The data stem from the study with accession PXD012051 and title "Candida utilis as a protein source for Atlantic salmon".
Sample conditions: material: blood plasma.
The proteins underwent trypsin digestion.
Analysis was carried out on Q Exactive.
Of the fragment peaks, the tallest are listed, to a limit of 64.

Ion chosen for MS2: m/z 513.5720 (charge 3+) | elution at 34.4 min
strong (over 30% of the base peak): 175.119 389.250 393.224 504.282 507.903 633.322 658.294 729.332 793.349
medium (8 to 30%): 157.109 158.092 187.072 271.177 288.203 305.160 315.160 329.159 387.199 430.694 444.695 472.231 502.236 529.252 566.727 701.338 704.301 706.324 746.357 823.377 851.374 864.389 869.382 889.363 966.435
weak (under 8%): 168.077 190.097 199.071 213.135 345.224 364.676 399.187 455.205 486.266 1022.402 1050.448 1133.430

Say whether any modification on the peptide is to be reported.
Yes (carbamidomethylation on C8).

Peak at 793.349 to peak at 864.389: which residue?
The interval measures 71.040 and matches alanine (A), residue mass 71.037.

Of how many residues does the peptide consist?
Residues: 13.

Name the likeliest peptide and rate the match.
QGFRGEAC[Carbamidomethyl]EDTLR [very high, 99%]

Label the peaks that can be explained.
y(1)-H2O at 157.109 | a(2) at 158.092 | b(2)-H2O at 168.077 | y(1) at 175.119 | int GE at 187.072 | y(2)-NH3 at 271.177 | y(2) at 288.203 | a(3) at 305.160 | b(6)-H2O 2+ at 329.159 | b(7)-H2O 2+ at 364.676 | y(3) at 389.250 | b(8)-H2O 2+ at 444.695 | b(4)-NH3 at 472.231 | y(4)-H2O at 486.266 | y(4) at 504.282 | b(5)-NH3 at 529.252 | b(10)-H2O 2+ at 566.727 | y(5) at 633.322 | b(6)-NH3 at 658.294 | b(7)-NH3 at 729.332 | b(7) at 746.357 | y(6) at 793.349 | y(7) at 864.389 | b(8)-NH3 at 889.363 | y(9) at 1050.448 | b(10)-NH3 at 1133.430
Another precursor seems to contribute: RTEMDAFR (2+, m/z 513.25): b(3) at 387.199 | y(3) at 393.224 | b(6) at 704.301 | b(7) at 851.374 | y(7) at 869.382